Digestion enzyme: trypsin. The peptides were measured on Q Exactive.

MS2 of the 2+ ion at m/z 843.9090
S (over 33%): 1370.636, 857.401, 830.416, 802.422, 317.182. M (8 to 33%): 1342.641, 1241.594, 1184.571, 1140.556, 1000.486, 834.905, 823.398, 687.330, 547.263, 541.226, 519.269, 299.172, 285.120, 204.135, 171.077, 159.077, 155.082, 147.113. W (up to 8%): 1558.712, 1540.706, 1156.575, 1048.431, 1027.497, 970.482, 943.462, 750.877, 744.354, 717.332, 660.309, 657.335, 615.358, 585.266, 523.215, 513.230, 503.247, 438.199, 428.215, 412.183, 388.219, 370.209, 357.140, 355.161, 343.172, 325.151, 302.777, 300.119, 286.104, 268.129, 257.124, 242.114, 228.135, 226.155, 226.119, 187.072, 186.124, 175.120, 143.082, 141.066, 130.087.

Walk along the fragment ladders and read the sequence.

The precursor at m/z 843.9090, charge 2+, has a neutral mass of 1685.803 Da.

y ions: C-terminus first, starting mass water plus a proton (19.018):
y1 147.113: +128.095 = K
y2 204.135: +57.022 = G
y3 317.182: +113.047 = P(+15.99)
y 503.247: +186.065 = maybe W, or A + D, or E + G; order not shown
y 687.330: +184.083 = maybe P + S; order not shown
y 744.354: +57.024 = G
y 857.401: +113.047 = P(+15.99)
y 970.482: +113.081 = L/I
y 1140.556: +170.074 = a stretch of undetermined residues
Beyond the last y ion, up to the whole peptide (MH+): 546.25 = a stretch of undetermined residues

Take a proton (1.007) as the start and read the b series from the N-terminus:
b 187.072: +186.065 = maybe W, or A + D, or E + G; order not shown
b 343.172: +156.100 = R
b 547.263: +204.091 = maybe F + G; order not shown
b 660.309: +113.046 = P(+15.99)
b 717.332: +57.023 = G
b 830.416: +113.084 = L/I
b 943.462: +113.046 = P(+15.99)
b 1000.486: +57.024 = G
b 1184.571: +184.085 = maybe P + S; order not shown
b 1241.594: +57.023 = G
b 1370.636: +129.042 = E
b 1540.706: +170.070 = a stretch of undetermined residues
Last b ion to whole peptide (MH+, less water): 128.09 = K

Partial sequence: [gap 186.065]R[gap 204.091]P(+15.99)GLP(+15.99)G[gap 184.085]GEP(+15.99)GK. Read L as L or I.

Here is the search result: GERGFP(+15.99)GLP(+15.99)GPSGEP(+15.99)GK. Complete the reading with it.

- GE: calculated 186.064, observed 186.065
- GF: calculated 204.090, observed 204.091
- PS: calculated 184.085, observed 184.085
Peptide mass: 1685.801 Da (calculated).

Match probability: 0.90
Peak labels: 130.087 [y1-NH3] | 143.082 [P(+15.99)G-CO internal] | 147.113 [y1] | 155.082 [GP internal] | 159.077 [a2] | 171.077 [P(+15.99)G internal] | 186.124 [y2-H2O] | 187.072 [b2] | 204.135 [y2] | 242.114 [GPS internal] | 268.129 [P(+15.99)GP internal] | 299.172 [y3-H2O] | 300.119 [GEP(+15.99) internal] | 317.182 [y3] | 343.172 [b3] | 355.161 [P(+15.99)GPS internal] | 357.140 [GEP(+15.99)G internal] | 412.183 [P(+15.99)GPSG internal] | 428.215 [y4-H2O] | 503.247 [y5] | 519.269 [a5] | 541.226 [P(+15.99)GPSGE internal] | 547.263 [b5] | 660.309 [b6] | 687.330 [y7] | 717.332 [b7] | 744.354 [y8] | 750.877 [y15²⁺] | 802.422 [a8] | 830.416 [b8] | 834.905 [precursor-H2O²⁺] | 857.401 [y9] | 943.462 [b9] | 970.482 [y10] | 1000.486 [b10] | 1140.556 [y12] | 1156.575 [a12] | 1184.571 [b12] | 1241.594 [b13] | 1342.641 [a14] | 1370.636 [b14] | 1540.706 [b16]